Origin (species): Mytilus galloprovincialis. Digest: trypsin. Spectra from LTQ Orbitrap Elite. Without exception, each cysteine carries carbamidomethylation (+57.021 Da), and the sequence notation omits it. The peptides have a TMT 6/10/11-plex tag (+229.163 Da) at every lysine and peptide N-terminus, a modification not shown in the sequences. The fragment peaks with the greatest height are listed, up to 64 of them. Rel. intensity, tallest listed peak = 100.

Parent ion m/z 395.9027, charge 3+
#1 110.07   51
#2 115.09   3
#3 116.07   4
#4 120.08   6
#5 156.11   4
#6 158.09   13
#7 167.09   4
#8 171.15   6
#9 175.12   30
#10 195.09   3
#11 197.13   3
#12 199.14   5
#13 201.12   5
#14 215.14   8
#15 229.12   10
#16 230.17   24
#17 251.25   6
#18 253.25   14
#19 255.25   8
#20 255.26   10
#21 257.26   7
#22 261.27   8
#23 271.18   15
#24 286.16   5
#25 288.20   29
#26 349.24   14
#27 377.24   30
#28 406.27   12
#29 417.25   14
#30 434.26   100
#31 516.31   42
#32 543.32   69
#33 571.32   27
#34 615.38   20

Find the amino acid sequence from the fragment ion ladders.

The neutral mass is 1184.686 Da for the 3+ precursor at m/z 395.9027.

Stepping through the y ions from the C-terminus, beginning from water plus a proton (19.018):
y1 175.12: +156.10 = R
y2 288.20: +113.08 = L/I
y3 417.25: +129.05 = E
y4 516.31: +99.06 = V
y5 615.38: +99.07 = V
Step from the final y ion to the whole peptide (MH+): 570.31 = a gap of unknown composition

b ladder, read from the N-terminal end, beginning with a proton (1.007):
b1 377.24: +376.23 = F with the terminal +229.16
b2 434.26: +57.02 = G
b3 571.32: +137.06 = H

We match the spectrum to FGHVVELR, calculated mass 1184.687 Da. The ladders do not distinguish L from I.

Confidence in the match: confident, 99%
Annotated peaks:
- H immonium, 110.07
- F immonium, 120.08
- y1-NH3, 158.09
- int(GH-CO), 167.09
- int(VV-CO), 171.15
- y1, 175.12
- int(GH), 195.09
- int(VV), 199.14
- int(VE-CO), 201.12
- int(VE), 229.12
- cleaved tag, 230.17
- y2-NH3, 271.18
- b3²⁺, 286.16
- y2, 288.20
- a1, 349.24
- b1, 377.24
- a2, 406.27
- y3, 417.25
- b2, 434.26
- y4, 516.31
- a3, 543.32
- b3, 571.32
- y5, 615.38